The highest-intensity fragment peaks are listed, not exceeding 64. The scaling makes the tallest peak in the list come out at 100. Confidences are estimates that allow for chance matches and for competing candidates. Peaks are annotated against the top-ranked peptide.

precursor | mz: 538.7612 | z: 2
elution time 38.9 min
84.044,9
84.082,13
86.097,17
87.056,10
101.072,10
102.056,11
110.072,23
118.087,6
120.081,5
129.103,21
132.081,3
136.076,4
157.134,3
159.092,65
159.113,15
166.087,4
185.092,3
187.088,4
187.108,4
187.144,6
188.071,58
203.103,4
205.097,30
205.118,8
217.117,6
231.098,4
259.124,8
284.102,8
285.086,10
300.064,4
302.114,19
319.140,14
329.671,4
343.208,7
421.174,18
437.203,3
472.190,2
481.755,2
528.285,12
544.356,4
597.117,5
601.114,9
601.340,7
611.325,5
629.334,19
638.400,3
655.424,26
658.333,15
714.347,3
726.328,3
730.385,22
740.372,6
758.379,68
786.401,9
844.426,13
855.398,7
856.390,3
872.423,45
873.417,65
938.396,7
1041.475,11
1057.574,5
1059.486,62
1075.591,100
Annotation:
84.044: imm(E-H2O)
87.056: imm(N)
102.056: imm(E)
159.092: imm(W)
159.113: a2
187.088: y1-H2O
187.108: b2
205.097: y1
302.114: y2-NH3
319.140: y2
343.208: b3
528.285: b5
601.340: a6
611.325: b6-H2O
629.334: b6
730.385: a7
740.372: b7-H2O
758.379: b7
844.426: a8
855.398: b8-NH3
872.423: b8
Assignment: SVRANTENW - 99%
Modifications: none
Molecular formula: C45H69N15O16
Calculated monoisotopic mass: 1075.5047 Da
Intensity explained: 40%
Protein match: Sacsin (SACS, Q9NZJ4)
Precursor neutral mass: 1075.508 Da

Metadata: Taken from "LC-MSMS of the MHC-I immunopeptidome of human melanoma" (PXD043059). In terms of species, the sample is from Homo sapiens. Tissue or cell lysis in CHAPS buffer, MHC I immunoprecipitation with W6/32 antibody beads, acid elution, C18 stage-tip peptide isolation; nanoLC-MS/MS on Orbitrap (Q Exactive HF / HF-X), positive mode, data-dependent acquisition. Recorded for this sample: extract: MHC class I immunoprecipitated peptides. The peptides went into the measurement without being digested by a protease.